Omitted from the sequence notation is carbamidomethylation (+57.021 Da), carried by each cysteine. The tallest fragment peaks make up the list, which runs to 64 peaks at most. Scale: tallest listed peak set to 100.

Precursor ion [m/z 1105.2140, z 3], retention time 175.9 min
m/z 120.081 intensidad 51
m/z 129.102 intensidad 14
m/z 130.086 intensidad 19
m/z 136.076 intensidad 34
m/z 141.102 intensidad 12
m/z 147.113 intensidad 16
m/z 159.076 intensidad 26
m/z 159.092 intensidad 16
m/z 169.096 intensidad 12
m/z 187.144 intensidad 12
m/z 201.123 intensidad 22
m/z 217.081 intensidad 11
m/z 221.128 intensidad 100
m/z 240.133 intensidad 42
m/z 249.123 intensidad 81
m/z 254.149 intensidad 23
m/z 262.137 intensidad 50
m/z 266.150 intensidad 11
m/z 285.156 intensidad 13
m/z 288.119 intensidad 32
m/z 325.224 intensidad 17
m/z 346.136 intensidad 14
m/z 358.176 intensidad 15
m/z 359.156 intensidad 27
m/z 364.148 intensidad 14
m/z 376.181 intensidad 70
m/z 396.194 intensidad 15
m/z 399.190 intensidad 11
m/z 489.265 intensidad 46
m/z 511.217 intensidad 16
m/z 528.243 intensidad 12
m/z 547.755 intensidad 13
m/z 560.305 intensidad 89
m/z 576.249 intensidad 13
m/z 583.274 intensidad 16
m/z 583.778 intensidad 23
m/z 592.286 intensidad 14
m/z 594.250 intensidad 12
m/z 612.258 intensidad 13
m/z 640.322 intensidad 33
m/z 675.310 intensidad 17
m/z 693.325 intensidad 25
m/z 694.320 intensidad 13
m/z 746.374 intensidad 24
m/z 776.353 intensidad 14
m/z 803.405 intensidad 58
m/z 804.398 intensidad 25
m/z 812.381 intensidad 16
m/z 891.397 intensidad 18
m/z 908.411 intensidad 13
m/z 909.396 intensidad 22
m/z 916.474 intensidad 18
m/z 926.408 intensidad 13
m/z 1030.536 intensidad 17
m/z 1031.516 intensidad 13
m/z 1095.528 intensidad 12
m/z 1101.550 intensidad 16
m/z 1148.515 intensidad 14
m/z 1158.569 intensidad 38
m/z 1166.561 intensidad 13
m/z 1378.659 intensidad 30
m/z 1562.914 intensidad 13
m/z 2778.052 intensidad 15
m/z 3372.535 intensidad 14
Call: TFFDTVTNPAAISAEVGTLGYGANIGWALNDK
P(correct): 99%
Formula: C150H225N37O48; Matched intensity: 76%; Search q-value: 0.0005; Precursor neutral mass: 3312.620 Da; Order taken from the database: T1-F2, V6-T7, P9-L19, G20-Y21
Peak labels: y1 +K (147.113); y2 +D (262.137); y3 +N (376.181); y4 +L (489.265); y5 +A (560.305); y6 +W (746.374); y7 +G (803.405); y8 +I (916.474); y9 +N (1030.536); y10 +A (1101.550); y11 +G (1158.569); y13 +GY (1378.659); b2 +TF (249.123); b3 +F (396.194); b4 +D (511.217); b5 +T (612.258); b7 +VT (812.381); b8 +N (926.408); y1-H2O (129.102); y1-NH3 (130.086); y3-H2O (358.176); y3-NH3 (359.156); b5-H2O (594.250); b6-H2O (693.325); b8-H2O (908.411); b8-NH3 (909.396); b11-NH3 (1148.515); a2 (221.128); int PA-CO (141.102); int SA (159.076); int PA (169.096); int TV (201.123); int DT (217.081); int PAA (240.133); int NIG (285.156); int SAE (288.119); int FDT-H2O (346.136); int FDT (364.148); immonium F (120.081); immonium Y (136.076); immonium W (159.092)

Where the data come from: Cleavage enzyme: trypsin. The peptide ions were fragmented by HCD; the mass spectrometer was Q Exactive.